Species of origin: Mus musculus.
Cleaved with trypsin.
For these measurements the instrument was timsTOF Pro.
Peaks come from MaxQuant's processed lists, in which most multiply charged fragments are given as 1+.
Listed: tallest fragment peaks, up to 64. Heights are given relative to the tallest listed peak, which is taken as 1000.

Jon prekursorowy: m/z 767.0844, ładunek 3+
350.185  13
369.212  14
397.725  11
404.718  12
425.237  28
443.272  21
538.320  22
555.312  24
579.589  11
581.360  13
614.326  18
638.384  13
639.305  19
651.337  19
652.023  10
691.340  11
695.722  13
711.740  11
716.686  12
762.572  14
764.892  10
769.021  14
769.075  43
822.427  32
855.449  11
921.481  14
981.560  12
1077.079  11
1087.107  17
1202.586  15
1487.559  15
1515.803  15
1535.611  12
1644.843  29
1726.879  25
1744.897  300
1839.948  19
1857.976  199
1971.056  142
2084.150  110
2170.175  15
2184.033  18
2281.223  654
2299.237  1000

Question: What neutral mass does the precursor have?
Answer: 2298.231 Da, found by subtracting 1.00728 from the m/z and multiplying the difference by 3.

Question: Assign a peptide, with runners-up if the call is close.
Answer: QSLLLTQK[hydroxyisobutyryl]VIAHNQYQNSK
Estimated confidence: strong

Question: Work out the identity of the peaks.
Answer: 2299.237 = precursor, 1744.897 = y14, 1857.976 = y15, 1971.056 = y16, 2084.150 = y17, 822.427 = y13 2+, 425.237 = b4-NH3, 1726.879 = y14-H2O, 538.320 = b5-NH3, 639.305 = y5, 1839.948 = y15-H2O, 651.337 = y11 2+, 1515.803 = y12, 1202.586 = y10, 638.384 = b6-H2O, 981.560 = b8-NH3, 1077.079 = b18 2+